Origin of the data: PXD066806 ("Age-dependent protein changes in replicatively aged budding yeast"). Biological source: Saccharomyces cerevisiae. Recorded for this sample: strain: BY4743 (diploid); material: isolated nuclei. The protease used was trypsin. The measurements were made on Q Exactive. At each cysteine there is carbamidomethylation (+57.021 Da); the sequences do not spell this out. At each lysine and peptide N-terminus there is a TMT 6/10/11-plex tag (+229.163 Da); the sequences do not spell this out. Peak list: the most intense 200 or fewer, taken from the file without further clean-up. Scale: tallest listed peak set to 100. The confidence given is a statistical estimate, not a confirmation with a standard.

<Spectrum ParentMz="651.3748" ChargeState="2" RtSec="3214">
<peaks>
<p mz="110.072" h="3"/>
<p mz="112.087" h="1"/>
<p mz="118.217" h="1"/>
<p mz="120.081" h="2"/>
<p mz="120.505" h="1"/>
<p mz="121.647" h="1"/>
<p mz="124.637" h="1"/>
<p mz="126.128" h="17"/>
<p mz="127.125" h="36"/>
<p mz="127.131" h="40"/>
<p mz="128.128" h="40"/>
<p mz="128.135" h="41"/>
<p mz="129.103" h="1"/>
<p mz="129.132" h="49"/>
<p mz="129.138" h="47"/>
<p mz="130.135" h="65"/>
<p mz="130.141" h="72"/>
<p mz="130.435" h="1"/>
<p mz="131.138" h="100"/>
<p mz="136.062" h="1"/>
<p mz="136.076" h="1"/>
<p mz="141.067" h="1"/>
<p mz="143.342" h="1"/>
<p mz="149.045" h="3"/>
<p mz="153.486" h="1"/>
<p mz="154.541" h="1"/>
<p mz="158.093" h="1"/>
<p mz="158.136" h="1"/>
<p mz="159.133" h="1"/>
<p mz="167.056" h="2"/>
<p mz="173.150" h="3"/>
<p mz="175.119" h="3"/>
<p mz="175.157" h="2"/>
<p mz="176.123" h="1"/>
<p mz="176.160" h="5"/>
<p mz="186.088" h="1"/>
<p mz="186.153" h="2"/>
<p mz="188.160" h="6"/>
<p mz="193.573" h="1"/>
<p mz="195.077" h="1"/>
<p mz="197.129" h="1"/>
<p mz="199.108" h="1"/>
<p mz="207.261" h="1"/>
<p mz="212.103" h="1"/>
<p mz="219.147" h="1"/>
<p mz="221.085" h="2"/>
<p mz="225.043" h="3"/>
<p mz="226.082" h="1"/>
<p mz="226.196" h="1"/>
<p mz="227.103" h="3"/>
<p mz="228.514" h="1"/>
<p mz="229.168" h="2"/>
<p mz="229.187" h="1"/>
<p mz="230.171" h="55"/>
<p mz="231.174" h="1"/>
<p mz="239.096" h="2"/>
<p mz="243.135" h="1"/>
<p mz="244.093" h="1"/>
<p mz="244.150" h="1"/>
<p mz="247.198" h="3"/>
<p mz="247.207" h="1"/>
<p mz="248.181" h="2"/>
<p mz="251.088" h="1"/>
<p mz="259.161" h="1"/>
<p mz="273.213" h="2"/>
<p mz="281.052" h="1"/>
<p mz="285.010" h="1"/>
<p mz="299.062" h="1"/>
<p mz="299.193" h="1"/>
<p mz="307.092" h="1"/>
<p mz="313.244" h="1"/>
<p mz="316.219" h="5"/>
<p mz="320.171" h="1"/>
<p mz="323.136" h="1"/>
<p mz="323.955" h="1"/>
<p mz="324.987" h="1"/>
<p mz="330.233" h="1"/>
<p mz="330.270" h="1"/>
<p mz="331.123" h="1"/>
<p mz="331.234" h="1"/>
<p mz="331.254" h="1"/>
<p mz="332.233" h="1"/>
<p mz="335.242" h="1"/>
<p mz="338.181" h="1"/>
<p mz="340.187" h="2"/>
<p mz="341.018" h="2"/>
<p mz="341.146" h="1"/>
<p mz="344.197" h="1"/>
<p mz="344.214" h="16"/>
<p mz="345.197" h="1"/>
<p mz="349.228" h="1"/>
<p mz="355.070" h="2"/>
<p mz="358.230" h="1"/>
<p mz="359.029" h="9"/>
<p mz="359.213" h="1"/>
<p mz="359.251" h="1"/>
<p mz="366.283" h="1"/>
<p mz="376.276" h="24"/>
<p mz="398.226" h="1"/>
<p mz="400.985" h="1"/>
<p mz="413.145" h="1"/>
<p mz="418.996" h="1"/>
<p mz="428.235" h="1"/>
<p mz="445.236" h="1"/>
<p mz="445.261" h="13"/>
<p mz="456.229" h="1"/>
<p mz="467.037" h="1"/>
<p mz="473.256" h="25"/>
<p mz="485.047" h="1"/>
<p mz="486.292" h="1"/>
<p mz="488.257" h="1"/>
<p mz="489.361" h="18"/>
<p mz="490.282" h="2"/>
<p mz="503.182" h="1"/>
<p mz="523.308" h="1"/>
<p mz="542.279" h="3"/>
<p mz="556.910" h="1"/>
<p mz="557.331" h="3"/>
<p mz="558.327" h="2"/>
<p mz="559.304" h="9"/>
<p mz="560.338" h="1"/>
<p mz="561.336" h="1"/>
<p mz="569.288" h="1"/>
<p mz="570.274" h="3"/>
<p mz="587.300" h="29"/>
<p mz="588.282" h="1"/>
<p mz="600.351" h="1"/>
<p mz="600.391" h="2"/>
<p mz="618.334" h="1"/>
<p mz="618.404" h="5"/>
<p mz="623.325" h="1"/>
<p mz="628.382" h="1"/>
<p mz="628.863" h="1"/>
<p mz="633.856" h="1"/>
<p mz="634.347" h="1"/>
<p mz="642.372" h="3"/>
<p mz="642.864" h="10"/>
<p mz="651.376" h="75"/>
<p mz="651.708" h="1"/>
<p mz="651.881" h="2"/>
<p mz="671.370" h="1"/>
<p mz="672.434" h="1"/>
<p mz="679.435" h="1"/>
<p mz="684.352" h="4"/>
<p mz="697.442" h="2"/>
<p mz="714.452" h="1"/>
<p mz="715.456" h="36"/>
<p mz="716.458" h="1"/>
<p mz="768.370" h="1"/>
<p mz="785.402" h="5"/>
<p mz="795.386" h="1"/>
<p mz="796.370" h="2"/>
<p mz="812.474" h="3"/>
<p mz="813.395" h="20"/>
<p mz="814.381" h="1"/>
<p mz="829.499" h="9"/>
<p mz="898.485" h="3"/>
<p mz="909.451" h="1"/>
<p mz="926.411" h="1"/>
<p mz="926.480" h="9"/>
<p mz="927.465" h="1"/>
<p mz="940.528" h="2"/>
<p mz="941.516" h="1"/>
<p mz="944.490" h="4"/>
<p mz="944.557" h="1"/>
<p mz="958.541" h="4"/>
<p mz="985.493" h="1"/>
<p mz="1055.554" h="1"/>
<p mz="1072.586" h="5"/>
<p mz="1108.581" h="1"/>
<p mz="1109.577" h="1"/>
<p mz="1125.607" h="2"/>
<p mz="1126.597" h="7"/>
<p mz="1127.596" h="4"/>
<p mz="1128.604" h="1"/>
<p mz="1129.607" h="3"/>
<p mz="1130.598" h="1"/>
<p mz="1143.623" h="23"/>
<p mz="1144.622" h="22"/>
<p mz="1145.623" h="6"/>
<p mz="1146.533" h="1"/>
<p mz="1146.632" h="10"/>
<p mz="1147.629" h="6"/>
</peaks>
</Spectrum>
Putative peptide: NENPELK
Conf.: 99%
Other contenders: none in contention
Elemental formula: C51[13C]8H98N12[15N]2O18
Mass error: -3.2 ppm
Intensity explained: 80%
Bonds covered: 6 of 6
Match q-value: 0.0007
Species: Saccharomyces cerevisiae
Observed mass: 1300.735 Da
Specificity: one end was not made by the enzyme
Interpreted peaks: reporter (126.128); reporter (127.125); reporter (127.131); reporter (128.128); reporter (128.135); reporter (129.132); reporter (129.138); reporter (130.135); reporter (130.141); reporter (131.138); internal-PE-CO (199.108); internal-NP (212.103); internal-EN-H2O (226.082); internal-PE (227.103); intact tag (230.171); intact tag isotope (231.174); internal-EL (243.135); internal-EN (244.093); a1 (316.219); internal-ENP-H2O (323.136); internal-PEL (340.187); internal-ENP (341.146); b1 (344.214); y4-H2O²⁺ (349.228); y4²⁺ (358.230); y1-NH3 (359.251); y1 (376.276); a2 (445.261); b2-NH3 (456.229); b2 (473.256); y2 (489.361); a3 (559.304); b3-H2O (569.288); b3-NH3 (570.274); b3 (587.300); y3-H2O (600.391); y3 (618.404); parent-H2O²⁺ (642.372); parent-NH3²⁺ (642.864); parent²⁺ (651.376); parent²⁺ isotope (651.881); b4 (684.352); y4-H2O (697.442); y4 (715.456); y4 isotope (716.458); a5 (785.402); b5-H2O (795.386); b5-NH3 (796.370); y5-NH3 (812.474); b5 (813.395); y5 (829.499); a6 (898.485); b6-NH3 (909.451); b6 (926.480); y6-H2O (940.528); y6-NH3 (941.516); y6 (958.541)